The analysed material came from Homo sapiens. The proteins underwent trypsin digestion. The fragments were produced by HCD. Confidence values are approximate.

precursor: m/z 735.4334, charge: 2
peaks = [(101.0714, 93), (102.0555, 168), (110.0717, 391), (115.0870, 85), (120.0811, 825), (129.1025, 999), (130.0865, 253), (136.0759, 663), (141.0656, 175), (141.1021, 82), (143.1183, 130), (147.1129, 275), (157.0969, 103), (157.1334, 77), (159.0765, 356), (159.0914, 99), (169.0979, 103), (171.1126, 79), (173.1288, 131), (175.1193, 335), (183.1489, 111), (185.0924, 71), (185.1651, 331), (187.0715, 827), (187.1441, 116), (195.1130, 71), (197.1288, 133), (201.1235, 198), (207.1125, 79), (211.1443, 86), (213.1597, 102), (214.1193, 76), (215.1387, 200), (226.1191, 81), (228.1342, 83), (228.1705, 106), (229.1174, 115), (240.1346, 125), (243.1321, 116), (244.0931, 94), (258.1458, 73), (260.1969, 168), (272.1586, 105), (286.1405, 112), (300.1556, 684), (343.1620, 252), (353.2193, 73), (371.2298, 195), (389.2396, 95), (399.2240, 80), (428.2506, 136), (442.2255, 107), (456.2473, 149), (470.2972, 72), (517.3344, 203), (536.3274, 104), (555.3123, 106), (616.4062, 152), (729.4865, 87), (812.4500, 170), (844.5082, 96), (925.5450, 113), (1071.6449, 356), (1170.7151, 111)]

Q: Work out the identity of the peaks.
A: 147.11 = y1 +K | 260.20 = y2 +L | 389.24 = y3 +E | 517.33 = y4 +K | 616.41 = y5 +V | 729.49 = y6 +I | 844.51 = y7 +D | 1071.64 = y10 +GGL | 536.33 = y10++ | 1170.72 = y11 +V | 187.07 = b2 +GE | 300.16 = b3 +L | 399.22 = b4 +V | 456.25 = b5 +G | 129.10 = y1-H2O | 130.09 = y1-NH3 | 371.23 = y3-H2O | 470.30 = y8-H2O++ | 159.08 = a2 | 272.16 = a3 | 428.25 = a5 | 214.12 = int VGG | 228.13 = int GGL | 286.14 = int GLD | 343.16 = int GGLD | 102.06 = Imm-E

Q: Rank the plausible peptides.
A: GELVGGLDIVKELK - 99%

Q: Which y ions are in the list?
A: y1, y2, y3, y4, y5, y6, y7, y10 and y11.